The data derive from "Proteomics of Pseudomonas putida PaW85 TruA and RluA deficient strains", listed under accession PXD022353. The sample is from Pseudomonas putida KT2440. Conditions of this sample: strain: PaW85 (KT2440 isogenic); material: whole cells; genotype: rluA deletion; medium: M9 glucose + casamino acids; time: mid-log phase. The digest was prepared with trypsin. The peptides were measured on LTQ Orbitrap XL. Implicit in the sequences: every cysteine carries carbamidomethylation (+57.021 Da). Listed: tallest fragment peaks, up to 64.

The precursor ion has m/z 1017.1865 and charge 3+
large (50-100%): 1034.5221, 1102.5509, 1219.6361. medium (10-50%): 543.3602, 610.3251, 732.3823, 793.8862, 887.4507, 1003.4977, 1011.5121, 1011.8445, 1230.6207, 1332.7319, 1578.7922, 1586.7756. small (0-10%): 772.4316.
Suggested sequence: MSESIRADLVQQLDMLGKFDNDALLAR
Confidence: good
Modifications: none
Theoretical neutral mass: 3048.5372 Da
Mass error: +0.1 ppm
Cleavages seen: 11 of 26
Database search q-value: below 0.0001
Protein: Acetyl-coenzyme A carboxylase carboxyl transferase subunit alpha (accA, Q88MG4)
Species: Pseudomonas putida
Precursor neutral mass: 3048.538 Da
Order not shown by the fragments: M1-L9, Q12-L13, G17-K18, N21-D22, A23-R27
Assigned peaks: 1219.6361 -> y11; 1034.5221 -> y9; 1102.5509 -> b10; 1003.4977 -> b9; 1011.8445 -> parent-NH3+++ M+1; 543.3602 -> y5; 1586.7756 -> b14; 793.8862 -> b14++; 1230.6207 -> b11; 610.3251 -> y11++; 887.4507 -> y8; 1011.5121 -> parent-NH3+++; 732.3823 -> y13++; 1332.7319 -> y12; 1578.7922 -> y14; 772.4316 -> y7